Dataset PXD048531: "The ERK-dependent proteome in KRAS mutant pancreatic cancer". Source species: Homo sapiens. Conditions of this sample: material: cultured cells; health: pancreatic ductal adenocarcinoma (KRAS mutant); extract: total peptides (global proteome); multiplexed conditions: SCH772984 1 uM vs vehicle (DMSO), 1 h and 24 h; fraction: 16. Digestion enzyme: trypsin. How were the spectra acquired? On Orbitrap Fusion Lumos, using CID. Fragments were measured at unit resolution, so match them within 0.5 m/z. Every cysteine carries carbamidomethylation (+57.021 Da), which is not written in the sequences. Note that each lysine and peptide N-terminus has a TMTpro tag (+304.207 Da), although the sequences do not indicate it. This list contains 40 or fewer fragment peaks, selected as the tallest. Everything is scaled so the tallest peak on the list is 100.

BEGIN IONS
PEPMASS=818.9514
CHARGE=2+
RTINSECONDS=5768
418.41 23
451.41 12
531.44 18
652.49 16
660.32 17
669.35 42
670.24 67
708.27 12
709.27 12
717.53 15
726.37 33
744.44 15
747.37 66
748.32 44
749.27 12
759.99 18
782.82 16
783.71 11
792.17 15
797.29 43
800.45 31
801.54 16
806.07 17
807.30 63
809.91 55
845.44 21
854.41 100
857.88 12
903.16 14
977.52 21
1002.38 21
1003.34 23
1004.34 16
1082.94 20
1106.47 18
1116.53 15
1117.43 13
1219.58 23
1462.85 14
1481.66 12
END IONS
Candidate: LLGIFEQNQDR [90%]
PTMs: only the fixed ones; Elemental formula: C66[13C]7H118N18[15N]2O22; Theoretical neutral mass: 1635.8905 Da; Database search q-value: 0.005; Measured neutral mass: 1635.888 Da; Residues whose order the peaks leave open: G3-E6, Q7-D10
Ions assigned:
mz,ion
660.32,y(5)
1106.47,y(9)
418.41,b(1)
531.44,b(2)
977.52,b(6)
1462.85,b(10)
1219.58,y(10) or b(8)
809.91,prec-H2O²⁺